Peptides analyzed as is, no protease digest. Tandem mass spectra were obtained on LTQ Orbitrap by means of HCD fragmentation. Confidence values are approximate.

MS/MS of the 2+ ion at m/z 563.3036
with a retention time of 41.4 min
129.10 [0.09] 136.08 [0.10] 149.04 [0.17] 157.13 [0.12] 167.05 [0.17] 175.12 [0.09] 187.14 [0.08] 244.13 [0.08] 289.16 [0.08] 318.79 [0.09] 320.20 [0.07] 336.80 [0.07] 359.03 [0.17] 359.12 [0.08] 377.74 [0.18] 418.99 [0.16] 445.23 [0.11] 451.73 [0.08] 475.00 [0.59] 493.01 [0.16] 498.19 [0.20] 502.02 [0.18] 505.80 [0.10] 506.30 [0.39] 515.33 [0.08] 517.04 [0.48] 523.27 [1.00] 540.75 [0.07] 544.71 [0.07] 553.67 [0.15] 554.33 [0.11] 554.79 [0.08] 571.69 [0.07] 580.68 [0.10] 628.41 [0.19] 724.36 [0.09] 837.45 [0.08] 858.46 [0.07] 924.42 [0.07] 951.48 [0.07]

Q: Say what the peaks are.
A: y1 = 175.12, y2 = 289.16, y4 = 515.33, y5 = 628.41, y7 = 858.46, b4 = 498.19, b6 = 724.36, b7 = 837.45, b8 = 951.48, precursor-NH3++ = 554.79

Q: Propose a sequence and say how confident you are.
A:
1. (-17.03)-QRDDILINR: 0.99

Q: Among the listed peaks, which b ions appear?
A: b4, b6, b7 and b8.

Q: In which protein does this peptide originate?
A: U3 small nucleolar RNA-associated protein 15 homolog (UTP15, Q8TED0), residues 347 to 355.